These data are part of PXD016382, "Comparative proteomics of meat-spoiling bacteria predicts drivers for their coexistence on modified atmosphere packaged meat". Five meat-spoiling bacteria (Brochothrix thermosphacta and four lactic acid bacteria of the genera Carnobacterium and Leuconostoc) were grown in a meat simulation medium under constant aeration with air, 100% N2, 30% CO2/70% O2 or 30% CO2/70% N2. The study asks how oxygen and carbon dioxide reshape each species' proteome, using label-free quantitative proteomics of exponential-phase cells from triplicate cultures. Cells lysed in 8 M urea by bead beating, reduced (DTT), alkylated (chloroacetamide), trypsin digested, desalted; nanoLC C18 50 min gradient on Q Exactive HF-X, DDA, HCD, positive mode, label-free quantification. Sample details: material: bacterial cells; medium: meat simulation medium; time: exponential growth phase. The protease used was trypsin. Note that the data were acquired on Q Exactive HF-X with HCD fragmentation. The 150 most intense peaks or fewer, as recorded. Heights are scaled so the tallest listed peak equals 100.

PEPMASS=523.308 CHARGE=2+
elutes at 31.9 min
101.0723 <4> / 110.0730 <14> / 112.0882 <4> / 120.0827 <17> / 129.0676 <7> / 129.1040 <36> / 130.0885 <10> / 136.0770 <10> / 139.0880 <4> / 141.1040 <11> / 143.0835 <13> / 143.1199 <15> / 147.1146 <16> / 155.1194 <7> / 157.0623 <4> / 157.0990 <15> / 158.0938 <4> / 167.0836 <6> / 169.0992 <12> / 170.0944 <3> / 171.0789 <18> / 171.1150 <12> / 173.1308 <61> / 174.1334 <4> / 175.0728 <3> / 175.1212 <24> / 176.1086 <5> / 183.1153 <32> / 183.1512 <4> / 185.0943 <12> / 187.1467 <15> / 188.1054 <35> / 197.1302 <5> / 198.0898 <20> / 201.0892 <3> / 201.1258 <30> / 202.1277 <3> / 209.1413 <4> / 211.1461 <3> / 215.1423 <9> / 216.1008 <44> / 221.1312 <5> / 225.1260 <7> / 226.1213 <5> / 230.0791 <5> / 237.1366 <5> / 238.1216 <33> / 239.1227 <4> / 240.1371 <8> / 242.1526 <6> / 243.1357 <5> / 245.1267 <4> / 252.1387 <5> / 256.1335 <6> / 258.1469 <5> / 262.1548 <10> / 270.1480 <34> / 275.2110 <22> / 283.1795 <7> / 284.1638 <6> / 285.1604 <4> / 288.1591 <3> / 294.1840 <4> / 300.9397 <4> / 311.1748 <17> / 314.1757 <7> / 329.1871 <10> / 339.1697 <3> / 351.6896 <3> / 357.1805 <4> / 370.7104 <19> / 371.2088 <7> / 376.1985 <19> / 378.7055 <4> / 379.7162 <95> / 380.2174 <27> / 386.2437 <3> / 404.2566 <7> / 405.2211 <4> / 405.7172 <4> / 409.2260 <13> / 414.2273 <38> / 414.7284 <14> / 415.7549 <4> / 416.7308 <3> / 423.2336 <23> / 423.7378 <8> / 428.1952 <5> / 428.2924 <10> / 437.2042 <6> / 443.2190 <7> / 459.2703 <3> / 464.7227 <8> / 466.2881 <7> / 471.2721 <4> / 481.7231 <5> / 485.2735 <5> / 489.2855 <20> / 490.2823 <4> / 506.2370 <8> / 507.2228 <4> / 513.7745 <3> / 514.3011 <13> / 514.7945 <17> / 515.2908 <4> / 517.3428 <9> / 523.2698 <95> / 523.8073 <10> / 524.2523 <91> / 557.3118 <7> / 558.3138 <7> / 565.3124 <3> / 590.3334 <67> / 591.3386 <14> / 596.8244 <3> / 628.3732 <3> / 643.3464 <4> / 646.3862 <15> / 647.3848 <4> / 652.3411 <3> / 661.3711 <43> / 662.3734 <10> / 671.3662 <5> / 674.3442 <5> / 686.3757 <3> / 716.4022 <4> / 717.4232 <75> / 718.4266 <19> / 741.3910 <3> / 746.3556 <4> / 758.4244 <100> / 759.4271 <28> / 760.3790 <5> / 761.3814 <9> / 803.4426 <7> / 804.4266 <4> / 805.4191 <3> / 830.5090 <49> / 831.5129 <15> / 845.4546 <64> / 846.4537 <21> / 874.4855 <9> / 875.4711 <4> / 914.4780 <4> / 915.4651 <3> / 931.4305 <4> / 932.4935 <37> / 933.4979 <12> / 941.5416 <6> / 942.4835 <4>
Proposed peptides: {"NTIAELEKK": "near certain, 99%"}
Formula: C45H80N12O16
Intensity explained: 22%
Stretches of unproven order: none
Peak annotations:
147.11 → y1 +K
275.21 → y2 +K
404.26 → y3 +E
517.34 → y4 +L
646.39 → y5 +E
717.42 → y6 +A
830.51 → y7 +I
415.75 → y7(2+)
466.29 → y8(2+) +T
216.10 → b2 +NT
329.19 → b3 +I
129.10 → y1-H2O
130.09 → y1-NH3
386.24 → y3-H2O
628.37 → y5-H2O
198.09 → b2-H2O
311.17 → b3-H2O
188.11 → a2
514.30 → prec-H2O(2+)
514.79 → prec-NH3(2+)
314.18 → IAE internal
443.22 → AELE internal
647.38 → y5 iso1
718.43 → y6 iso1
831.51 → y7 iso1
Probably mixed in: LSSPATLNSR (2+, m/z 523.29): y1 175.12, b2 201.13, y2 262.15, b3 288.16, y3 376.20, y4 489.29, y5 590.33, y6 661.37, y7 758.42, y8 845.45, y9 932.49